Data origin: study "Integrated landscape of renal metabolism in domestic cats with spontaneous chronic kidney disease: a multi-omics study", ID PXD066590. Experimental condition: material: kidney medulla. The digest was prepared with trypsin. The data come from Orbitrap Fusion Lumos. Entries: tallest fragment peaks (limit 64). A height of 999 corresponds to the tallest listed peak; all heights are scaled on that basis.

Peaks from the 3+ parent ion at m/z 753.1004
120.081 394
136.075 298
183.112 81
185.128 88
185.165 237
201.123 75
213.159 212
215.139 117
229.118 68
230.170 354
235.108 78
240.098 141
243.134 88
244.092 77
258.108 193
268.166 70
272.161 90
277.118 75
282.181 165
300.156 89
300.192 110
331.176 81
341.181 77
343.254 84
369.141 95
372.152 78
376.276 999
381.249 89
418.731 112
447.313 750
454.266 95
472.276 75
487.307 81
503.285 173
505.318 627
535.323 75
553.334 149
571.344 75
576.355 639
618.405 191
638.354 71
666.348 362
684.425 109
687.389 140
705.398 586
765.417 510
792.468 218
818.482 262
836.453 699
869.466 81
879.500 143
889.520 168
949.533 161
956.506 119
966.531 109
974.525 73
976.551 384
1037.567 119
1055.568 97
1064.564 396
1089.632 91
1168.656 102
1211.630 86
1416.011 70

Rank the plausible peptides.
VLSVTAIQENLISALEEAK(tmt)
ID confidence: confident

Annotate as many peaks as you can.
- 183.112: internal-LS-H2O
- 185.128: internal-AI
- 185.165: a(2)
- 201.123: internal-LS
- 213.159: b(2)
- 215.139: internal-LE-CO
- 230.170: tag ion
- 240.098: internal-QE-H2O
- 243.134: internal-LE
- 244.092: internal-EN
- 258.108: internal-QE
- 272.161: internal-VTA
- 282.181: b(3)-H2O
- 300.192: b(3)
- 372.152: internal-QEN
- 376.276: y(1)
- 381.249: b(4)-H2O
- 447.313: y(2)
- 553.334: b(6)-H2O
- 571.344: b(6)
- 576.355: y(3)
- 684.425: b(7)
- 687.389: y(4)-H2O
- 705.398: y(4)
- 818.482: y(5)
- 879.500: y(14)++
- 889.520: y(6)
- 976.551: y(7)
- 1037.567: b(10)-H2O
- 1055.568: b(10)
- 1089.632: y(8)
- 1168.656: b(11)

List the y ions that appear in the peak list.
y1, y2, y3, y4, y5, y6, y7, y8 and y14.

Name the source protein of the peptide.
Trifunctional purine biosynthetic protein adenosine-3 (GART, A0ABI7YY15), residues 386 to 404.

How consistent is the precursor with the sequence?
Expected m/z 753.0999; deviation +0.6 ppm.